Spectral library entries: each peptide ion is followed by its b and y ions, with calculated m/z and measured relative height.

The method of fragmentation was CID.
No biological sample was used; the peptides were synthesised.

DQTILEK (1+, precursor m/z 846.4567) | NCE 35
731.43  100% y6
389.24  26% y3
603.37  25% y5
700.35  20% b6
571.31  19% b5
458.22  10% b4
345.14  7% b3
502.32  7% y4

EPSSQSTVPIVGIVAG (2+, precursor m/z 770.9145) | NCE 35
725.46  100% y8
816.37  93% b8
1026.51  15% b10
1125.58  15% b11
1295.68  15% b13
1182.60  11% b12
515.32  7% y6
717.30  7% b7
416.25  4% y5
824.52  4% y9

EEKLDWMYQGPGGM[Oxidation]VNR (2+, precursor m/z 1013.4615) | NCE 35
803.38  100% y8
1094.50  69% y10
1411.62  62% y12
1095.48  53% b8
884.42  47% y15^2
1225.55  47% y11
746.36  44% y7
931.44  44% y9
932.42  41% b7
615.30  31% b5
1223.54  28% b9
1526.65  28% y13
948.94  19% y16^2
500.27  12% b4
801.38  12% b6
1280.56  12% b10
388.23  9% y3
592.29  9% y5
1639.74  9% y14
926.41  6% b16^2
1737.76  6% b15
1851.80  6% b16
387.19  3% b3
869.38  3% b15^2
1638.69  3% b14

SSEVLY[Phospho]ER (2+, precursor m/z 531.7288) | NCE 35
660.28  100% y4
547.19  80% y3
759.34  54% y5
403.18  36% b4
516.27  34% b5
304.11  31% b3
888.34  12% b7
488.21  10% y7^2
330.64  9% y4^2
175.07  7% b2

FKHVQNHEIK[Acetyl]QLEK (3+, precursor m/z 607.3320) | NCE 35
772.92  100% b12^2
704.38  18% y11^2
276.17  12% b2
837.44  11% b13^2
510.75  8% b8^2
800.49  8% y6
687.40  5% y5
929.53  5% y7
446.23  4% b7^2
654.85  4% y10^2
716.38  4% b11^2
533.80  3% y8^2
567.30  3% b9^2
590.82  3% y9^2
512.30  2% b4
517.30  2% y4
652.35  2% b10^2
1308.69  2% y10
259.15  1% y4^2
413.23  1% b3
891.46  1% b7

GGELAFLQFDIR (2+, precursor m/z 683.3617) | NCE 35
938.51  100% y7
791.44  78% y6
550.30  55% y4
575.28  46% b6
1009.55  39% y8
288.20  38% y2
816.43  34% b8
428.21  30% b5
403.23  23% y3
1078.52  19% b10
963.49  18% b9
1191.60  13% b11
561.82  12% y9^2
357.18  11% b4
678.36  7% y5
244.09  5% b3
626.34  5% y10^2
688.37  5% b7
1122.63  4% y9
654.85  3% y11^2

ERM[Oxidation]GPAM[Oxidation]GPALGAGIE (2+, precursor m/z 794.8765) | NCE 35
721.35  100% b15^2
730.36  77% y15^2
664.81  55% b14^2
1143.53  47% b11
636.30  36% b13^2
559.31  26% y6
1030.44  26% b10
446.22  21% y5
658.30  17% b6
931.46  17% y10
587.26  15% b5
727.40  15% y8
784.42  15% y9
1156.57  13% y13
805.33  11% b7
600.78  9% b12^2
862.35  9% b8
1099.55  9% y12
1200.55  9% b12
1271.59  9% b13
389.20  6% y4
630.35  6% y7
1303.60  6% y14
318.17  4% y3
572.27  4% b11^2
1002.49  4% y11
1328.61  4% b14
261.14  2% y2
286.15  2% b2
433.19  2% b3
490.21  2% b4
959.41  2% b9

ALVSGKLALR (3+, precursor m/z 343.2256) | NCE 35
422.27  100% y8^2
185.13  12% b2
372.74  10% y7^2
478.82  4% y9^2
329.22  3% y6^2
284.20  2% b3

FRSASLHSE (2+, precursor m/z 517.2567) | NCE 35
485.24  100% y4
400.21  62% b7^2
443.72  49% y8^2
662.36  38% b6
799.42  21% b7
235.09  11% y2
372.15  11% y3
886.45  8% b8
286.64  4% y5^2
391.21  4% b3
462.25  4% b4
549.28  4% b5
730.34  4% y7
304.18  2% b2

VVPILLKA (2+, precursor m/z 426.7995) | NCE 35
327.73  100% y6^2
654.45  87% y6
199.14  33% b2
382.28  27% b7^2
409.28  21% b4
635.45  7% b6
763.54  5% b7
331.23  4% y3
218.15  2% y2
296.20  1% b3

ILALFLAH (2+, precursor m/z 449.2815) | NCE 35
671.39  100% y6
227.18  39% b2
487.27  23% y4
298.21  14% b3
600.35  14% y5
411.30  13% b4
340.20  9% y3
156.08  8% y1
558.36  6% b5
392.74  4% y7^2
784.47  4% y7
742.49  3% b7
244.14  1% y4^2

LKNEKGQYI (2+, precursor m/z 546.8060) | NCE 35
851.43  100% y7
490.26  59% y8^2
481.26  56% b8^2
798.45  27% b7
295.17  24% y2
242.19  23% b2
613.37  17% b5
608.34  12% y5
737.38  11% y6
485.27  10% b4
480.25  8% y4
356.23  6% b3
961.51  5% b8
399.73  4% b7^2
670.39  3% b6
243.14  2% b4^2
426.22  2% y7^2
979.52  2% y8

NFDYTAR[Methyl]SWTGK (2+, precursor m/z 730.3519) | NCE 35
542.28  100% y9^2
599.80  41% y10^2
920.49  38% y8
1198.59  34% y10
673.33  32% y11^2
1256.57  32% b10
1155.52  30% b9
712.29  29% b6
1083.56  28% y9
819.45  17% y7
1313.59  16% b11
262.12  13% b2
578.29  13% y5
882.41  13% b7
305.18  11% y3
748.41  11% y6
377.15  10% b3
969.44  10% b8
657.30  7% b11^2
628.79  5% b10^2
491.26  4% y4
540.21  4% b4
641.26  4% b5
441.71  2% b7^2
460.75  2% y8^2
485.22  2% b8^2
374.71  1% y6^2

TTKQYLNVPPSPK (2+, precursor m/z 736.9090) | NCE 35
525.30  100% y5
635.86  42% y11^2
948.51  42% b8
1014.56  28% y9
1142.62  25% y10
459.26  17% b4
851.50  15% y8
571.81  14% y10^2
622.32  12% b5
686.39  12% y12^2
369.71  11% y7^2
663.86  11% b12^2
1229.65  11% b11
507.78  9% y9^2
624.37  8% y6
244.17  6% y2
474.76  6% b8^2
615.33  6% b11^2
331.20  5% y3
426.25  5% y8^2
368.21  3% b6^2
425.23  3% b7^2
428.25  3% y4
849.45  3% b7
1045.57  2% b9
1326.71  2% b12